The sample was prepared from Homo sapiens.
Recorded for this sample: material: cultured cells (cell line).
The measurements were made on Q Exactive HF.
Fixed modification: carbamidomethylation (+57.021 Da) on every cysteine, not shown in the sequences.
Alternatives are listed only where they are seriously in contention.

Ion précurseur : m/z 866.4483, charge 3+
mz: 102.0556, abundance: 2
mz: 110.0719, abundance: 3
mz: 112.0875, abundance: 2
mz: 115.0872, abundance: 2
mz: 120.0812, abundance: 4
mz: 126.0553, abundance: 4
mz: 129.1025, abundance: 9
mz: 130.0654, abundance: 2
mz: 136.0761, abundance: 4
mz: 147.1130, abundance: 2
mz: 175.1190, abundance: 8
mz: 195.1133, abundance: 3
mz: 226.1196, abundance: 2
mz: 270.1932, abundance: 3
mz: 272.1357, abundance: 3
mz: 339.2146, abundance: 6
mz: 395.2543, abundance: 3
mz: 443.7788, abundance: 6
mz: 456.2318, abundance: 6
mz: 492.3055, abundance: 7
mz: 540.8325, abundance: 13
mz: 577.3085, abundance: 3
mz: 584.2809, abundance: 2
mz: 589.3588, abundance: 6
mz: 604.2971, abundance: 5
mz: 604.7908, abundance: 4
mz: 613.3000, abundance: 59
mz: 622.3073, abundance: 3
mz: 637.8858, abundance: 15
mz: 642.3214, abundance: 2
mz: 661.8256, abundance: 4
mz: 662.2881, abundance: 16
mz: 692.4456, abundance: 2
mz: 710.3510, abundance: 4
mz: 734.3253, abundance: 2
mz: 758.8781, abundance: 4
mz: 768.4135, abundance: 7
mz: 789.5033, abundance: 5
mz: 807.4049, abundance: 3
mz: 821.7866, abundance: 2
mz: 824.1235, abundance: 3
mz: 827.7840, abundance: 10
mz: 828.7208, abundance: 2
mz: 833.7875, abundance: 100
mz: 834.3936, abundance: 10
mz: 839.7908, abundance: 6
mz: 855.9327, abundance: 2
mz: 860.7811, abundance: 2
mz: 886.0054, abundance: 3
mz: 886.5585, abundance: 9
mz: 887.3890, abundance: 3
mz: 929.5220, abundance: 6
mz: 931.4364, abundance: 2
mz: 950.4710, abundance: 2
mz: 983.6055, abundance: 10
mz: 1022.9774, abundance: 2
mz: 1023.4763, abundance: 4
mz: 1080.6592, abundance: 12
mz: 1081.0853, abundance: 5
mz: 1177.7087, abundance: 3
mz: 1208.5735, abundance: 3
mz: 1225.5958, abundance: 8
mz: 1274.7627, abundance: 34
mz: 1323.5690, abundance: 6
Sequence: RLS[Phospho]SSESPQRDPPPPPPPPPLLR
ID confidence: 80%
Lower-ranked matches: RLSS[Phospho]SESPQRDPPPPPPPPPLLR (10%); RLSSS[Phospho]ESPQRDPPPPPPPPPLLR (5%)
Protein's organism: Homo sapiens; Measured neutral mass: 2596.323 Da
Ions assigned, assuming the first: 175.1190 (y1), 692.4456 (y6), 789.5033 (y7), 395.2543 (y7^2+), 886.5585 (y8), 443.7788 (y8^2+), 983.6055 (y9), 492.3055 (y9^2+), 1080.6592 (y10), 540.8325 (y10^2+), 1177.7087 (y11), 589.3588 (y11^2+), 1274.7627 (y12), 637.8858 (y12^2+), 886.0054 (y16^2+), 929.5220 (y17^2+), 1081.0853 (y20^2+), 270.1932 (b2), 1323.5690 (b11), 662.2881 (b11^2+), 339.2146 (b3-98), 642.3214 (b6-98), 1225.5958 (b11-98), 613.3000 (b11-98^2+), 661.8256 (b12-98^2+), 710.3510 (b13-98^2+), 758.8781 (b14-98^2+), 807.4049 (b15-98^2+), 855.9327 (b16-98^2+), 833.7875 (prec-98^3+), 195.1133 (internal PP), 226.1196 (internal PQ), 272.1357 (internal RD), 102.0556 (imm(E)), 112.0875 (imm(R-17))